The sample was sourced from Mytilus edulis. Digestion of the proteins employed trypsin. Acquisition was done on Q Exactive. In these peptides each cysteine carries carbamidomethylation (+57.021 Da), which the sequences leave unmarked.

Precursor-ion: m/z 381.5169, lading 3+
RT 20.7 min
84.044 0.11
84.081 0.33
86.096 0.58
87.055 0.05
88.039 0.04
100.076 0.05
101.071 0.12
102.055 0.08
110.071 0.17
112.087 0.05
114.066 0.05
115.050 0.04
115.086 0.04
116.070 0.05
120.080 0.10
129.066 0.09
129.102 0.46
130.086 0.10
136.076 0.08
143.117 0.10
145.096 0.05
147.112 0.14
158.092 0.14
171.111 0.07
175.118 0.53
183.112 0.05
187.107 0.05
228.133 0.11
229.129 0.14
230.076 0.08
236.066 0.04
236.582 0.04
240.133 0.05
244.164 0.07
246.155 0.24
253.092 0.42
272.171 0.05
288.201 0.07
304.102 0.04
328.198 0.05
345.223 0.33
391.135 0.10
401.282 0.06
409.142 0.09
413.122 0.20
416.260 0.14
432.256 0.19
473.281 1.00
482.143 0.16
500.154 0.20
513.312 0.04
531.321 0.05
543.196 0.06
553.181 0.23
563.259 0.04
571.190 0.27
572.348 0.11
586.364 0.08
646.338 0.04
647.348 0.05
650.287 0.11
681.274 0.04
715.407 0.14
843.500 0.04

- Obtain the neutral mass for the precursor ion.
  Using (m/z − 1.00728) × 3, the mass is 1141.529 Da.

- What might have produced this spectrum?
  DHCSAVGAVAR
Certainty: 0.99
Not ruled out: n/a

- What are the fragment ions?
  a_1	88.039
int(GA-CO)	101.071
imm H	110.071
imm R-NH3	112.087
int(GA)	129.066
int(AV-CO)	143.117
y_1-NH3	158.092
int(AV)	171.111
y_1	175.118
int(AVG)	228.133
y_2-NH3	229.129
y_2	246.155
b_2	253.092
y_3-NH3	328.198
y_3	345.223
b_3	413.122
y_4	416.260
y_5	473.281
b_4-H2O	482.143
b_4	500.154
a_5	543.196
b_5-H2O	553.181
b_5	571.190
y_6	572.348

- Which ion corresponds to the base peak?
  The ion observed at m/z 473.281 is y_5. It represents the last 5 residues (GAVAR), charge 1+.

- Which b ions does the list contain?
  b2, b3, b4 and b5.

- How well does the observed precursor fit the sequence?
  The computed m/z is 381.5172; the error is therefore -0.8 ppm.

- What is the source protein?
  PLXNA (MEDL_46096, A0A8S3TIR9), residues 857 to 867 (not unique: other genes encoding it, 1).